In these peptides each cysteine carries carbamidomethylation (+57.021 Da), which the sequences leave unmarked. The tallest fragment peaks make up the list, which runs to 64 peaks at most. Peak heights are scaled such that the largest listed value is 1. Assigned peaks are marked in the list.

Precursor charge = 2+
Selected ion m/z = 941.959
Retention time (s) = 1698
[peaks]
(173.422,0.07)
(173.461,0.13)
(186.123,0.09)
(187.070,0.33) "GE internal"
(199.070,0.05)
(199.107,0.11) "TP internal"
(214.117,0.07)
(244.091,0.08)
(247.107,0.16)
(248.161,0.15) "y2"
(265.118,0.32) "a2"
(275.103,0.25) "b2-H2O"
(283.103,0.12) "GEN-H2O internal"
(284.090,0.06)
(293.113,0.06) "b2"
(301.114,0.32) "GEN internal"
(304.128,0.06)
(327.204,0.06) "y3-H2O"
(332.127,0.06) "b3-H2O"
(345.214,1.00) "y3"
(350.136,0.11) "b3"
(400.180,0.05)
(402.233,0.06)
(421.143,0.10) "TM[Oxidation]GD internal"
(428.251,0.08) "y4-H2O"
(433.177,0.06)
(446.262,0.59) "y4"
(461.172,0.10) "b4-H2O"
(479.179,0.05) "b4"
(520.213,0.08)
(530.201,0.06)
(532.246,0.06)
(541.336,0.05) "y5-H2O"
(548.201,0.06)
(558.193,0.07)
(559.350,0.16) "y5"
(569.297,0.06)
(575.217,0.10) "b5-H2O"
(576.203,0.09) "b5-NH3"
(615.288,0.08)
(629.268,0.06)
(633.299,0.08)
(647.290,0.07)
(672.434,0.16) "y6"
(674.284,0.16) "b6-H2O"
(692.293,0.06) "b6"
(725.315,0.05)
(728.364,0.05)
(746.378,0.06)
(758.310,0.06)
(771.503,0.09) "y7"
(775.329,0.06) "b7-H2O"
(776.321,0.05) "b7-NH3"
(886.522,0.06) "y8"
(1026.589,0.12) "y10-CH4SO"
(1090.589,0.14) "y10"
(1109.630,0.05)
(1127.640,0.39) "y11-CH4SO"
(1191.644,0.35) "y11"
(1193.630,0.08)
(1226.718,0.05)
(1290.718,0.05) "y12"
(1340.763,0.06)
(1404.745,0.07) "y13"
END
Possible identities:
  EYGENVTM[Oxidation]GDVLLTPTK, 99%
Elemental formula: C81H131N19O30S | Explained intensity: 74% | Cleavages seen: 13 of 16 | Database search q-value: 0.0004 | Measured neutral mass: 1881.903 Da

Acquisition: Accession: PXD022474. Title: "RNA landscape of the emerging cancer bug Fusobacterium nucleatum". The sample was taken from Fusobacterium nucleatum subsp. nucleatum ATCC 23726. Proteins alkylated, acetone precipitated and trypsin digested; peptides desalted and analysed by nano LC-MS/MS on an Orbitrap Fusion with PicoView ion source. Conditions of this sample: strain: ATCC 23726. Cleaved with trypsin. The spectra come from Orbitrap Fusion, and fragmentation was by HCD.